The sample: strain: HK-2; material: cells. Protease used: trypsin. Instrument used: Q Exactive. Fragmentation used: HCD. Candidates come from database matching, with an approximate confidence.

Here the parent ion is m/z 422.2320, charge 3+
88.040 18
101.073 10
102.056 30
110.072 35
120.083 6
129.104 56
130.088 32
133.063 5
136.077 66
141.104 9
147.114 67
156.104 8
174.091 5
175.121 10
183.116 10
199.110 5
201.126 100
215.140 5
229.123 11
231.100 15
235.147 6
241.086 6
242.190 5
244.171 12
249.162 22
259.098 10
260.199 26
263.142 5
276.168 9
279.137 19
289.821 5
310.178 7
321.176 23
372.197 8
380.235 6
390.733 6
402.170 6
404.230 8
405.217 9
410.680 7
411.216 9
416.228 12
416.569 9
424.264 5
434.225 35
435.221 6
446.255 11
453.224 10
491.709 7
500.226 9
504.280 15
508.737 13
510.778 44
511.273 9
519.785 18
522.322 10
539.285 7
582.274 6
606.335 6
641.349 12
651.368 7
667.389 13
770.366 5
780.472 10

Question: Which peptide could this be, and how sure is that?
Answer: QGLVPEHVETR
P(correct): 0.99
Not ruled out: -

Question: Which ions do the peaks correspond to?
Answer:
101.073: a1
102.056: imm(E)
110.072: imm(H)
175.121: y1
276.168: y2
321.176: y5++
372.197: b7-H2O++
380.235: b4-H2O
405.217: y3
416.228: parent-H2O+++
434.225: y7++
504.280: y4
606.335: b6-H2O
641.349: y5
770.366: y6

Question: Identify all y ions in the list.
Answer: y1, y2, y3, y4, y5, y6 and y7.

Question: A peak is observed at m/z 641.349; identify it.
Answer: Peak at m/z 641.349, assigned y5: the last 5 residues (HVETR), charge 1+.